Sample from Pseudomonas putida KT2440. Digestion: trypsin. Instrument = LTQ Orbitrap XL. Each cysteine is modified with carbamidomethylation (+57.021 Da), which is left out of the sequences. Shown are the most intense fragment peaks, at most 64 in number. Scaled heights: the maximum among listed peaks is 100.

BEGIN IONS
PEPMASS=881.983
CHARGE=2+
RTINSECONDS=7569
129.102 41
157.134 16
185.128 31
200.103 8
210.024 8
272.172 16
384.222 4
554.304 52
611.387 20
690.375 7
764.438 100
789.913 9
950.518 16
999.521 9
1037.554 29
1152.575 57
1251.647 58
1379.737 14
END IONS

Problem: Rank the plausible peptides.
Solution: AIAQKVDSWPLPANPR
Confidence in the match: 0.99

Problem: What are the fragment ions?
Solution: a2 at 157.134, b2 at 185.128, internal-AQ at 200.103, y2 at 272.172, b4 at 384.222, y5 at 554.304, b6 at 611.387, y12++ at 690.375, y7 at 764.438, y14++ at 789.913, y8 at 950.518, b9 at 999.521, y9 at 1037.554, y10 at 1152.575, y11 at 1251.647, y12 at 1379.737

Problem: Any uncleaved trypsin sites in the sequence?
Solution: 1, located after K5.